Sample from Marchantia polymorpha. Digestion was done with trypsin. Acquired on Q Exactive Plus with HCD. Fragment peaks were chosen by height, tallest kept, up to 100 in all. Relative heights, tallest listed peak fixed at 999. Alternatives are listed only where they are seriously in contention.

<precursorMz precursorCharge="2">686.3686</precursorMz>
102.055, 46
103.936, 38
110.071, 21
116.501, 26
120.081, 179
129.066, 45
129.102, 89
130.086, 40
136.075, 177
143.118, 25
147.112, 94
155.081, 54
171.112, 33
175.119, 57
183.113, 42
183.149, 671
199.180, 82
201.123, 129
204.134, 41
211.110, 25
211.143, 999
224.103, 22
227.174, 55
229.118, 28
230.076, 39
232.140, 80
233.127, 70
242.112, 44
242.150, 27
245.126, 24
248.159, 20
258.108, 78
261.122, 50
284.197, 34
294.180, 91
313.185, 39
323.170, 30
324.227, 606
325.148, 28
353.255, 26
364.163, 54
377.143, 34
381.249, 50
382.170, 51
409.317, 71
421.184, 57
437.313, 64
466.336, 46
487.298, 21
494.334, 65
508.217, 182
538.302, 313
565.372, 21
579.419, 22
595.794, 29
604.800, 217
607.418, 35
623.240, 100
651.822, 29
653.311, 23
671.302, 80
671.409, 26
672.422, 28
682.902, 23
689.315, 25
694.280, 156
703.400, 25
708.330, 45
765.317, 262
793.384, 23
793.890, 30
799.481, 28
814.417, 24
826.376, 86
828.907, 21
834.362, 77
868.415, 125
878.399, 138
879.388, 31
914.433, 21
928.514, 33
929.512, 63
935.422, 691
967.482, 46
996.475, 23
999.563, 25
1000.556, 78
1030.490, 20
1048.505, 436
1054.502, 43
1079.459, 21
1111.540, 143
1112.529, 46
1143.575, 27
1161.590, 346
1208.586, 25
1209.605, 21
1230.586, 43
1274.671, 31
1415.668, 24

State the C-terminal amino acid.
Residue: lysine (K).

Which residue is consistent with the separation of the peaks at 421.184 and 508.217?
The residue mass of serine (S) is 87.032, which matches the gap of 87.033.

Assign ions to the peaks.
ion	m/z
y1-18	129.102
y1-17	130.086
int. IG-28	143.118
y1	147.112
int. IG	171.112
a2	183.149
int. II-28	199.180
y2	204.134
b2	211.143
int. II	227.174
int. GLA	242.150
int. AAD	258.108
int. IIG	284.197
int. GLAA	313.185
b3	324.227
y3	364.163
a4	409.317
y4	421.184
b4	437.313
a5	466.336
b5	494.334
y5	508.217
a6	579.419
b6	607.418
y6	623.240
y7	694.280
y8	765.317
y9	878.399
y10	935.422
y11-18	1030.490
y11	1048.505
y12-18	1143.575
y12	1161.590
y13	1274.671

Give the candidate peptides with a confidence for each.
PIIIGLAADSGC(+57.02)GK
Probability: 99%

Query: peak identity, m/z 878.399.
The ion observed at m/z 878.399 is y9. It represents the last 9 residues (LAADSGCGK), charge 1+.

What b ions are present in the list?
b2, b3, b4, b5 and b6.